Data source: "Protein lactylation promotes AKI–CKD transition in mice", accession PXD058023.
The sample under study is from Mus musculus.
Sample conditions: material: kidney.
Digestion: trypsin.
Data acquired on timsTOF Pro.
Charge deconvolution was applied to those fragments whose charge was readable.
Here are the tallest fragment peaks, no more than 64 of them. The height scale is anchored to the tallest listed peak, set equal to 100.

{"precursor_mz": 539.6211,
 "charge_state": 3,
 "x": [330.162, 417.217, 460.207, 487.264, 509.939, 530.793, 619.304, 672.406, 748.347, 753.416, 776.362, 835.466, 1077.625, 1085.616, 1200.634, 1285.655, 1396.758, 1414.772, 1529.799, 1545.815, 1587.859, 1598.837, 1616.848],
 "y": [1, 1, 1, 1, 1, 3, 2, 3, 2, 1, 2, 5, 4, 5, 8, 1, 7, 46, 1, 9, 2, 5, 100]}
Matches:
- AMK(hib)DIHYSVKPNK 0.85
Protein: Ribosome maturation protein SBDS (Sbds, P70122) | Residues: 136-148 | Organism: Mus musculus | Precursor neutral mass: 1615.841 Da | Order taken from the database: I5-H6, S8-K13
Annotated peaks: 672.406 (y6+); 835.466 (y7+); 1085.616 (y9+); 1200.634 (y10+); 1414.772 (y11+); 1545.815 (y12+); 417.217 (b3+); 1396.758 (y11-H2O+); 1616.848 (precursor+)